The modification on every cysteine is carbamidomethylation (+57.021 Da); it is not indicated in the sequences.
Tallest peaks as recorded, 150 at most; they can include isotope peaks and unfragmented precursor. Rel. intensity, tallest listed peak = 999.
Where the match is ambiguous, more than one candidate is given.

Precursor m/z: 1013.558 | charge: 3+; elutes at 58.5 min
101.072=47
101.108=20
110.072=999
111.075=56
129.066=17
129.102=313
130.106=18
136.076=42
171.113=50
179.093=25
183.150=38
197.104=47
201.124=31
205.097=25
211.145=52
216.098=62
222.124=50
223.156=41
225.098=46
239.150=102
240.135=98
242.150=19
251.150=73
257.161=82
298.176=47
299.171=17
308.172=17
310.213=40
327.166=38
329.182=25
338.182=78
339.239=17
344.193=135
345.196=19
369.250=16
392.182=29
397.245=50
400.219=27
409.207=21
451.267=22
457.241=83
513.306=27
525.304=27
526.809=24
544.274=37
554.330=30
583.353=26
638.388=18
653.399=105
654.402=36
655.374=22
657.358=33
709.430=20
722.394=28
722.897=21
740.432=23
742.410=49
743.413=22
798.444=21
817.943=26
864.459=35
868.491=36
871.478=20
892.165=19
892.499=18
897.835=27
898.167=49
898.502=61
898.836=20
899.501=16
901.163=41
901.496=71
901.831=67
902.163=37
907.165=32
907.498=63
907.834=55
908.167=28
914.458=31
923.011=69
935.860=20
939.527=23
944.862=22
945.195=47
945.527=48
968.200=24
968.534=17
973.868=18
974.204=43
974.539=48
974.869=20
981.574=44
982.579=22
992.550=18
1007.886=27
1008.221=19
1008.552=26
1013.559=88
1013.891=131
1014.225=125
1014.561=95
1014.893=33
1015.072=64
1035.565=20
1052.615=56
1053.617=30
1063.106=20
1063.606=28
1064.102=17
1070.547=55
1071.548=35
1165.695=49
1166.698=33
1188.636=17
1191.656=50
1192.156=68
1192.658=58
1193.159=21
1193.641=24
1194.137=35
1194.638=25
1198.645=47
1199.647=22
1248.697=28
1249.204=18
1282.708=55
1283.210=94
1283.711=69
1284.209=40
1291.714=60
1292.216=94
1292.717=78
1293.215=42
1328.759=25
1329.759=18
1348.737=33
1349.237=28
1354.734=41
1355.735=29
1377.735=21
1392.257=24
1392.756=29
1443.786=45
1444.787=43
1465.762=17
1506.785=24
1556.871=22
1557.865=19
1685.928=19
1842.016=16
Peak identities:
101.07 imm Q
101.11 a1
110.07 imm H
111.08 imm H iso1
136.08 imm Y
171.11 int VA
183.15 int PL-CO
197.10 int SH-CO
201.12 int LS
211.15 int PL
216.10 int QS
223.16 int HI-CO
225.10 int SH
239.15 b2-H2O
240.14 b2-NH3
242.15 int QL
251.15 int HI
257.16 b2
298.18 int SPL
299.17 int IQG
310.21 int PLV
327.17 b3-NH3
329.18 y6++
338.18 int LSH
344.19 b3
345.20 b3 iso1
392.18 int LYD
397.25 int SPLV
400.22 int SQLA
451.27 int LSHI
457.24 y4
525.30 int PLVSQ
526.81 b10++
544.27 y5
554.33 b5
583.35 b11++
638.39 int PLVSQL
653.40 b6
654.40 b6 iso1
657.36 y6
722.39 b13++
722.90 b13++ iso1
740.43 b7
798.44 y16++
868.49 b8
871.48 b16++
914.46 y9
981.57 b9
982.58 b9 iso1
1007.89 precursor-NH3+++
1008.22 precursor-NH3+++ iso1
1008.55 precursor-NH3+++ iso2
1013.56 precursor+++
1013.89 precursor+++ iso1
1014.23 precursor+++ iso2
1014.56 precursor+++ iso3
1052.62 b10
1053.62 b10 iso1
1063.11 b20++
1063.61 b20++ iso1
1064.10 b20++ iso2
1070.55 y11
1071.55 y11 iso1
1165.70 b11
1166.70 b11 iso1
1191.66 b23++
1192.16 b23++ iso1
1192.66 b23++ iso2
1193.16 b23++ iso3
1193.64 y23++
1194.14 y23++ iso1
1194.64 y23++ iso2
1198.65 y12
1199.65 y12 iso1
1282.71 b25-H2O++
1283.21 b25-NH3++
1283.71 b25-NH3++ iso1
1284.21 b25-NH3++ iso2
1291.71 b25++
1292.22 b25++ iso1
1292.72 b25++ iso2
1293.22 b25++ iso3
1328.76 b12
1329.76 b12 iso1
1354.73 y14
1355.74 y14 iso1
1443.79 b13
1444.79 b13 iso1
1465.76 y15-NH3
1556.87 b14
1557.87 b14 iso1
First choice: KQSPLVSQLALYDIQGVKGVAADLSHIST [99%]
Modified residues: none; Chemical formula: C135H224N36O43; Theoretical neutral mass: 3037.6448 Da; Cleavages seen: 20 of 28; Precursor neutral mass: 3037.652 Da

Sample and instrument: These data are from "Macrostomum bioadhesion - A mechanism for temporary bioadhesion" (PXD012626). The sample under study is from Macrostomum lignano. Sample conditions: strain: DV1; material: tail tissue; extract: deglycosylated. Proteins were proteolysed with Lys-N. MS instrument: Q Exactive | fragmentation: HCD.